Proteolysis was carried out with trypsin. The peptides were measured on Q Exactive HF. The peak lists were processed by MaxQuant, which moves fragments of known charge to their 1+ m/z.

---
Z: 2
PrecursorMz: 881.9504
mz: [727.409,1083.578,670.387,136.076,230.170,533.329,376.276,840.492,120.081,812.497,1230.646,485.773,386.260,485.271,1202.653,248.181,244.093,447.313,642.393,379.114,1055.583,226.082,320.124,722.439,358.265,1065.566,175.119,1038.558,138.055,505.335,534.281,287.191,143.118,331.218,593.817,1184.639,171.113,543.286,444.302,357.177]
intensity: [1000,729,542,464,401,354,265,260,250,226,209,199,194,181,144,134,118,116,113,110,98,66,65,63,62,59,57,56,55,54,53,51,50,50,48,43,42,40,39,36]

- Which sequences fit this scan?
  * [TMT6plex]-GVFHGLENFINEAS (0.90)

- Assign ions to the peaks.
  287.191 -> b1, 386.260 -> b2, 533.329 -> b3, 670.387 -> b4, 727.409 -> b5, 840.492 -> b6, 485.271 -> b7^2, 1083.578 -> b8, 1230.646 -> b9, 1065.566 -> b8-H2O, 358.265 -> a2, 505.335 -> a3, 642.393 -> a4, 812.497 -> a6, 1055.583 -> a8, 1202.653 -> a9, 143.118 -> internal-GL-CO, 171.113 -> internal-GL, 226.082 -> internal-EN-H2O, 244.093 -> internal-EN, 357.177 -> internal-LEN, 120.081 -> immonium F, 230.170 -> tag ion, 485.773 -> b7^2 M+1